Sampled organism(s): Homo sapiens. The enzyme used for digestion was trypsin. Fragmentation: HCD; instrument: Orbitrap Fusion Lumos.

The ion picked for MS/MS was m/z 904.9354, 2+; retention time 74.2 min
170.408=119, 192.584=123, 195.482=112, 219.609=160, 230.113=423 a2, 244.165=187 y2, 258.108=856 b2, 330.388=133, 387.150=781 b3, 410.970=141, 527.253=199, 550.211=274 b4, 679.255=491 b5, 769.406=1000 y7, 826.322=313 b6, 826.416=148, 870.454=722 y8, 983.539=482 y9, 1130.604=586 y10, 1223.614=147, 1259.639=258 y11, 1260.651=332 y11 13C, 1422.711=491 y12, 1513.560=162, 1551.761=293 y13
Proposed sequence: [+57.0215]-AEEYEFLTPVEEAPK
Confidence: 75%
Other candidates: another sequence or form 25%